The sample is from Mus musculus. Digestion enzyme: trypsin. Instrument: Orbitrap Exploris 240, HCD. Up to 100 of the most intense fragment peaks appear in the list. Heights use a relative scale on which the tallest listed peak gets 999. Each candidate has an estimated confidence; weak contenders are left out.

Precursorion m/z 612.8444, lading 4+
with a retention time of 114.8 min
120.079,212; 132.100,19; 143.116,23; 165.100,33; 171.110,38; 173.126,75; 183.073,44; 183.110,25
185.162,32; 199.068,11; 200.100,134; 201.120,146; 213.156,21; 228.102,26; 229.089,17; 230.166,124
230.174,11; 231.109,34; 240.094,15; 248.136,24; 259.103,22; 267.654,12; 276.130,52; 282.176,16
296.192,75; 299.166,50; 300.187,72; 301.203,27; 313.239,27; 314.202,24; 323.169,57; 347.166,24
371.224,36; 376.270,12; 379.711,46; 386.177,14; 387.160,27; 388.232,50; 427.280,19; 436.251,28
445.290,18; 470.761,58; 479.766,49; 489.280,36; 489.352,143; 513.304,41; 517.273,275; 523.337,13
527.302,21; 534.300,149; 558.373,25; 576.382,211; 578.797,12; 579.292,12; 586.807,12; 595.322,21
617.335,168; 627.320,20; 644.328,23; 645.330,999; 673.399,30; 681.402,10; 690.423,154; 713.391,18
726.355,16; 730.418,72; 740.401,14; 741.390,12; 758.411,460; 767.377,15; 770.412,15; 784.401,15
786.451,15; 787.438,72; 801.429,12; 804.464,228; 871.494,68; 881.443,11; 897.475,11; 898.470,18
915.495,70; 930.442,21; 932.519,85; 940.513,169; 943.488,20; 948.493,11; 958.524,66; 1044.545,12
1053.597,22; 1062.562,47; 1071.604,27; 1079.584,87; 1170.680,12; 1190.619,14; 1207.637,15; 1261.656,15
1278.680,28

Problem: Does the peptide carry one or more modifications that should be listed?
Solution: Yes, it carries a TMT 6/10/11-plex tag on the N-terminus and a TMT 6/10/11-plex tag on K17.

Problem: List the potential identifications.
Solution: {"(tmt)-ASEQILSLVAQFQNNSK(tmt)L": "high, 99%"}

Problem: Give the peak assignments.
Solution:
  120.079 F immonium
  132.100 y1
  143.116 internal VA-CO
  171.110 internal VA
  173.126 internal LS-CO
  183.110 internal LS-H2O
  185.162 internal LV-CO
  200.100 internal AQ
  201.120 internal LS
  213.156 internal LV
  229.089 internal NN
  230.166 tag ion
  248.136 internal QF-CO
  276.130 internal QF
  282.176 internal SLV-H2O
  296.192 internal ILS-H2O
  299.166 internal VAQ
  300.187 internal SLV
  301.203 b1
  314.202 internal ILS
  347.166 internal AQF
  371.224 internal SLVA
  388.232 b2
  427.280 internal SK(tmt)-H2O
  445.290 internal SK(tmt)
  489.280 a3
  489.352 y2
  517.273 b3
  558.373 y3-H2O
  576.382 y3
  595.322 y8-H2O²⁺
  617.335 a4
  627.320 b4-H2O
  645.330 b4
  673.399 y4-NH3
  690.423 y4
  730.418 a5
  740.401 b5-H2O
  741.390 b5-NH3
  758.411 b5
  786.451 y5-H2O
  787.438 y5-NH3
  804.464 y5
  871.494 b6
  915.495 y6-NH3
  932.519 y6
  940.513 b7-H2O
  958.524 b7
  1053.597 b8-H2O
  1062.562 y7-NH3
  1071.604 b8
  1079.584 y7
  1170.680 b9
  1190.619 y8-NH3
  1207.637 y8
  1261.656 y9-NH3
  1278.680 y9

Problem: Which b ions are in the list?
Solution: b1, b2, b3, b4, b5, b6, b7, b8 and b9.

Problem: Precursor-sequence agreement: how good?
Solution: The error is -12.4 ppm, given a calculated m/z of 612.8520.

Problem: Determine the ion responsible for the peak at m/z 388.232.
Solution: m/z 388.232, ion b2, the first 2 residues (AS), charge 1+.

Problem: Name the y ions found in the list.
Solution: y1, y2, y3, y4, y5, y6, y7, y8 and y9.